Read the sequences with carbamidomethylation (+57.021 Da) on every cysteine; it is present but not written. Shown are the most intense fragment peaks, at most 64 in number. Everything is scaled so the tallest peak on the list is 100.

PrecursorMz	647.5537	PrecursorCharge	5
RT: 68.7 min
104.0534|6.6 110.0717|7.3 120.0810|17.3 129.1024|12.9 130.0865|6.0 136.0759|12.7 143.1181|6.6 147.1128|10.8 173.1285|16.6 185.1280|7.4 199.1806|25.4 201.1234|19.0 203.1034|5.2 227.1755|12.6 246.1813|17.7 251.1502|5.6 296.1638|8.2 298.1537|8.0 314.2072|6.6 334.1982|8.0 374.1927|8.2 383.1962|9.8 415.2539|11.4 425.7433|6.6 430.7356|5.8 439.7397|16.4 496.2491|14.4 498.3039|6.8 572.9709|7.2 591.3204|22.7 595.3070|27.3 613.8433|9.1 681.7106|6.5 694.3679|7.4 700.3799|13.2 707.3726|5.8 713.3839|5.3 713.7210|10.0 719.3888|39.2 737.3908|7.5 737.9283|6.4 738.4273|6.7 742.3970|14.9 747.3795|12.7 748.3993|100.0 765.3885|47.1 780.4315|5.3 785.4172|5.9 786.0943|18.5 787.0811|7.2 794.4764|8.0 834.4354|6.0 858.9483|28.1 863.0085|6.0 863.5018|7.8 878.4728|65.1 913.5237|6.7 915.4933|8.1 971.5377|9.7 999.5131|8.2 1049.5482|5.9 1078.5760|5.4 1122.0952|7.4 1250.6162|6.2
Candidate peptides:
  TVAHSPTALISGGTDTHLVFRPLMEKVEVK (very likely, 90%)
Calculated monoisotopic mass: 3232.7278 Da
Observed mass: 3232.732 Da
Peak identities: 104.0534 M immonium; 110.0717 H immonium; 120.0810 F immonium; 129.1024 y1-H2O; 130.0865 y1-NH3; 147.1128 y1; 173.1285 a2; 185.1280 internal AL; 199.1806 internal LI-CO; 201.1234 b2; 227.1755 internal LI; 246.1813 y2; 251.1502 internal HL; 314.2072 internal LIS; 374.1927 b8-H2O(2+); 383.1962 b8(2+); 430.7356 b9-H2O(2+); 439.7397 b9(2+); 496.2491 b5; 700.3799 y18(3+); 719.3888 y19(3+); 737.3908 a8; 737.9283 y12(2+); 738.4273 y12(2+) iso1; 747.3795 b8-H2O; 748.3993 y20(3+); 765.3885 b8; 786.0943 y21(3+); 878.4728 b9; 913.5237 y15(2+); 1078.5760 precursor(3+); 1122.0952 y20(2+)

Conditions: The analysed material came from Homo sapiens. The sample was digested using trypsin. The fragments were produced by HCD.